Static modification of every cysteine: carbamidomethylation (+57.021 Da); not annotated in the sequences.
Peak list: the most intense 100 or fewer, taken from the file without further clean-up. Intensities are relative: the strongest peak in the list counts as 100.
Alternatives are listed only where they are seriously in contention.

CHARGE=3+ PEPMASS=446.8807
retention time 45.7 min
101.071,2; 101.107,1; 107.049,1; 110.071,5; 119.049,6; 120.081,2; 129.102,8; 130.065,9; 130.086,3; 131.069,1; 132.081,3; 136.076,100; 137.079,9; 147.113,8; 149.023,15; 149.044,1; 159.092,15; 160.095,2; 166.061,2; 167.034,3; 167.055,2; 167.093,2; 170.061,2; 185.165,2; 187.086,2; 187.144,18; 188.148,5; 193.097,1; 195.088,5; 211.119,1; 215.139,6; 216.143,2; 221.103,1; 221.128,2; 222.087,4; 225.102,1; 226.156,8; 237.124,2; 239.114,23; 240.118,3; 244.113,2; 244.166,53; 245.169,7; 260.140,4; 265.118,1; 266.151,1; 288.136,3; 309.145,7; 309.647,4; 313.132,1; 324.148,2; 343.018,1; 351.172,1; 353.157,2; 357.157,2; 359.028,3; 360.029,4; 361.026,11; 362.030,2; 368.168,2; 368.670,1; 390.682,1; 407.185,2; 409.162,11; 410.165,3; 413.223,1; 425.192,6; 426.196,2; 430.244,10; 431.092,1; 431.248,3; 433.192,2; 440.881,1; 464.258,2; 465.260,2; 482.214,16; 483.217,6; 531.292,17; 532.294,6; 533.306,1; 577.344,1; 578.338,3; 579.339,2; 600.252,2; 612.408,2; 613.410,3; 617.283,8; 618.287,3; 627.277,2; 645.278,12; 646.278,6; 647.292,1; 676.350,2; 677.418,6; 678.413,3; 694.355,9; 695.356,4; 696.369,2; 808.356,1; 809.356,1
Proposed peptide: THWGYYTWPK
Confidence in the match: 0.99
Competing matches: none
Formula: C67H83N15O15
Error: +0.7 ppm
Species: Homo sapiens
Neutral mass: 1337.620 Da
Order not shown by the fragments: T1-H2
Identified fragments: 101.107 [immonium K] | 110.071 [immonium H] | 129.102 [y1-H2O] | 130.086 [y1-NH3] | 136.076 [immonium Y] | 137.079 [immonium Y M+1] | 147.113 [y1] | 159.092 [immonium W] | 160.095 [immonium W M+1] | 211.119 [a2] | 221.103 [b2-H2O] | 226.156 [y2-H2O] | 237.124 [internal-YT-CO] | 239.114 [b2] | 240.118 [b2 M+1] | 244.166 [y2] | 245.169 [y2 M+1] | 260.140 [internal-TW-CO] | 265.118 [internal-YT] | 266.151 [y4²⁺] | 288.136 [internal-TW] | 324.148 [internal-HW] | 407.185 [b3-H2O] | 425.192 [b3] | 426.196 [b3 M+1] | 430.244 [y3] | 431.248 [y3 M+1] | 440.881 [p-H2O³⁺] | 482.214 [b4] | 483.217 [b4 M+1] | 531.292 [y4] | 532.294 [y4 M+1] | 617.283 [a5] | 618.287 [a5 M+1] | 645.278 [b5] | 646.278 [b5 M+1] | 676.350 [y5-H2O] | 694.355 [y5] | 695.356 [y5 M+1]

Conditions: Species of origin: Homo sapiens. The protease here was trypsin. Fragmentation used: HCD.